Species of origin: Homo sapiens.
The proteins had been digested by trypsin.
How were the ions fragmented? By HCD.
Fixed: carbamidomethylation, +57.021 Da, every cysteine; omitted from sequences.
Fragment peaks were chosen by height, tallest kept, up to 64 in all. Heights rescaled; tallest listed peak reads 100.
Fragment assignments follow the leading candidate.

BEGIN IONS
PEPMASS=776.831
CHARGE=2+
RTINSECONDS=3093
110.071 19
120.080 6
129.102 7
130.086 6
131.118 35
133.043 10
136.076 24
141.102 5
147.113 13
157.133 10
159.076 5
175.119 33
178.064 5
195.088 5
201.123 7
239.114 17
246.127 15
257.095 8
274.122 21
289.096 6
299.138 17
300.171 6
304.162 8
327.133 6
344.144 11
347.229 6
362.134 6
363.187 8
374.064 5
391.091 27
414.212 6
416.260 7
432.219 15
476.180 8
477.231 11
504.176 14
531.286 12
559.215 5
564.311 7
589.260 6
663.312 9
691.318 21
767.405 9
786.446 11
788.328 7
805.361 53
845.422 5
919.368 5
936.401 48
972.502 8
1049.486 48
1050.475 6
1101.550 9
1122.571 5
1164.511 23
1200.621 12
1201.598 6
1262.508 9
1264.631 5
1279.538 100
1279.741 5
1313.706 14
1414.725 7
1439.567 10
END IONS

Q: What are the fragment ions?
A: 133.043 imm(C(cam)); 175.119 y1; 246.127 a2; 274.122 b2; 304.162 y2; 344.144 int(N[Deamidated]DL); 391.091 int(CN[Deamidated]D); 414.212 y3-H2O; 432.219 y3; 476.180 a4; 504.176 b4; 531.286 y4; 691.318 y5; 788.328 y6-NH3; 805.361 y6; 919.368 y7-NH3; 936.401 y7; 1049.486 y8; 1164.511 y9; 1262.508 y10-NH3; 1279.538 y10; 1439.567 y11

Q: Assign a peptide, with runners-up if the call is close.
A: LCN[Deamidated]DLMNCVQER
Certainty: very high

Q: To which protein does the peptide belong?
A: Protein kinase C and casein kinase substrate in neurons protein 1 (PACSIN1, Q9BY11), residues 38 to 49.